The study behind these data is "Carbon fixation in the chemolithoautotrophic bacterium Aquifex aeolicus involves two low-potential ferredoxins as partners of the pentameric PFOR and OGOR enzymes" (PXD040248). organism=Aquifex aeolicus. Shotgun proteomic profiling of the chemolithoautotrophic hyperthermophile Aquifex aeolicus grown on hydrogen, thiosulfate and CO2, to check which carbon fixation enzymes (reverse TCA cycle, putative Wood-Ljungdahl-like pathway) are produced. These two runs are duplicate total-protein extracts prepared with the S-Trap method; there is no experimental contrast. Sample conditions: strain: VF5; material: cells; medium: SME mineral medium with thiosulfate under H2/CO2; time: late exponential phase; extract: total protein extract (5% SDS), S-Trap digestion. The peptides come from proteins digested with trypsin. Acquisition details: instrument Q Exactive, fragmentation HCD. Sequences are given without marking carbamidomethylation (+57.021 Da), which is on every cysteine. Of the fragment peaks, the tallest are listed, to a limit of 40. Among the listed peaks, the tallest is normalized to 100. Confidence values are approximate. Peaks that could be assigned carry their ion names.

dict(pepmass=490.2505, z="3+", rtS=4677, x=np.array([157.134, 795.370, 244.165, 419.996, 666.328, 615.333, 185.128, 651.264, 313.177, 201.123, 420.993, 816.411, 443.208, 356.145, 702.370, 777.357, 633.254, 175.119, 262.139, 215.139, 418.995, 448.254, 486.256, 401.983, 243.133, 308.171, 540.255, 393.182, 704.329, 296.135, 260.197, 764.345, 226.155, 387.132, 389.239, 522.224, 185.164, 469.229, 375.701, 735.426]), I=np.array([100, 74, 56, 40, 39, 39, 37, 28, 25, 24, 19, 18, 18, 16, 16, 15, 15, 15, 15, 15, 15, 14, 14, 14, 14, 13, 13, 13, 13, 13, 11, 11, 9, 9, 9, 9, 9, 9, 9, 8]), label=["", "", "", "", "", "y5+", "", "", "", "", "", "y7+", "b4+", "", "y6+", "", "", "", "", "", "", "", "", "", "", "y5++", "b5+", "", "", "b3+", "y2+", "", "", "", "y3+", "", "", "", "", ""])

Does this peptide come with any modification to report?
No.

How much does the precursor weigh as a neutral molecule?
M = (m/z − 1.00728) × 3 = 1467.730 Da.

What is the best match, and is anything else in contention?
GTHFPINSPEELK 0.99